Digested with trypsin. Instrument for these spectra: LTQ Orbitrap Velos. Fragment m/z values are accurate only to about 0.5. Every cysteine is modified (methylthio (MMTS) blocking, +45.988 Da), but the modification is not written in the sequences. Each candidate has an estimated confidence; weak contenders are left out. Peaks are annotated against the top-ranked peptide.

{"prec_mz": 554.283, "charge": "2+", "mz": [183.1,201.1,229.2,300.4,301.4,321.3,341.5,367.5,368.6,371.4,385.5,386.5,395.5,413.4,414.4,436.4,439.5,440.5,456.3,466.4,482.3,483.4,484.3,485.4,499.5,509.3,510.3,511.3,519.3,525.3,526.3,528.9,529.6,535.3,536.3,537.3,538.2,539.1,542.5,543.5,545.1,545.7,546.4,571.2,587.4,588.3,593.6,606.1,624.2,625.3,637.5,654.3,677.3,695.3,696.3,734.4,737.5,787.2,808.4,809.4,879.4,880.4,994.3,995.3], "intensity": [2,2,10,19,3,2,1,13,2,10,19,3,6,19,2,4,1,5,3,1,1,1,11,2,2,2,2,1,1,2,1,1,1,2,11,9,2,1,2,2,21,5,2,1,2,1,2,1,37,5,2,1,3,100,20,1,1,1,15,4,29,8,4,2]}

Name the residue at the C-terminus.
Lysine, K.

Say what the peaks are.
a2 201.1
b2 229.2
b3 300.4
b4 413.4
b4 iso1 414.4
y4 436.4
y9 2+ 440.5
a5 456.3
b5 484.3
b5 iso1 485.4
precursor-H2O 2+ 545.1
y6 624.2
y6 iso1 625.3
y7-H2O 677.3
y7 695.3
y7 iso1 696.3
y8 808.4
y8 iso1 809.4
y9 879.4
y9 iso1 880.4

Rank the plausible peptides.
IDAIASTDSSK
Assignment confidence: 90%

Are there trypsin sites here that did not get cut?
No, none.

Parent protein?
transketolase (BEMITA_LOCUS270, A0A9N9ZYM0), residues 71 to 81.